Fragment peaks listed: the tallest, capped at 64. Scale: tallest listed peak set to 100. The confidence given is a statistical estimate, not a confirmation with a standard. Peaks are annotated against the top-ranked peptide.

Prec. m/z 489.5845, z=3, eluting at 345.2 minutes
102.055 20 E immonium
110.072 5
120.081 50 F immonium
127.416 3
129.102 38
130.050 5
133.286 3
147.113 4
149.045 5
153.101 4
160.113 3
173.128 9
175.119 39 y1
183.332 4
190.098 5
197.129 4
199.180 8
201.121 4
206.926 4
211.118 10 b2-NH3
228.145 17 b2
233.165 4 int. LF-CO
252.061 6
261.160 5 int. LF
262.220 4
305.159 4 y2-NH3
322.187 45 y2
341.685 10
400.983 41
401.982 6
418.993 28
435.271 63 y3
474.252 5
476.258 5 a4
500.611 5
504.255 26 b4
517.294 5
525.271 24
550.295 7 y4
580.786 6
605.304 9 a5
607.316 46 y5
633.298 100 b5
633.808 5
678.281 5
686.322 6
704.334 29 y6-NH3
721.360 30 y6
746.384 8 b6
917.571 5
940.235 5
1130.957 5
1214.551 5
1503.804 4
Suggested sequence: ARFEELNGDLFR
Confidence in the match: 0.99
Other candidates: none close
PTMs: none
Chemical formula: C65H99N19O20
Cleavages seen: 9 of 11
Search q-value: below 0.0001
Residues whose order the peaks leave open: A1-R2, F3-E4

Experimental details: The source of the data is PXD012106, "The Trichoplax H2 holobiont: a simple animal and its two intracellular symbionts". The sample comes from Trichoplax sp. H2. Sample details: material: whole animals. Proteolytic enzyme: trypsin. Mass spectrometer: Q Exactive. Fragmentation method: HCD.